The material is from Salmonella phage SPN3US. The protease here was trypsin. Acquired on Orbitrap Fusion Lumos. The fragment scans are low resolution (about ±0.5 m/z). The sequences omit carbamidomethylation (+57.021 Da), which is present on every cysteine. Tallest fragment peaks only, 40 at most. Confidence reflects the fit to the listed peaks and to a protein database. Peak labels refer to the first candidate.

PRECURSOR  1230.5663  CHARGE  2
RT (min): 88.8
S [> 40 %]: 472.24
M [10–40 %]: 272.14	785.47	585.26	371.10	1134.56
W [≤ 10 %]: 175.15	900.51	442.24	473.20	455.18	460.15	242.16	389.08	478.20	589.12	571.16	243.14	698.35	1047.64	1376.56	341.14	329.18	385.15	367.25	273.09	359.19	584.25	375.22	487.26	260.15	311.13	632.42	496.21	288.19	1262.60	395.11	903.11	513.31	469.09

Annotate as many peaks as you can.
175.15: y1+ +R; 288.19: y2+ +L; 375.22: y3+ +S; 472.24: y4+ +P; 585.26: y5+ +I; 698.35: y6+ +L; 785.47: y7+ +S; 900.51: y8+ +D; 1047.64: y9+ +F; 1134.56: y10+ +S; 1262.60: y11+ +Q; 1376.56: y12+ +N; 389.08: b3+ +EMQ; 460.15: b4+ +A; 589.12: b5+ +E; 455.18: y4-NH3+; 371.10: b3-H2O+; 442.24: b4-H2O+; 571.16: b5-H2O+; 473.20: y4+ iso1

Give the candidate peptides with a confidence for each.
1. EMQAECSFTNQSFDSLIPSLR 99%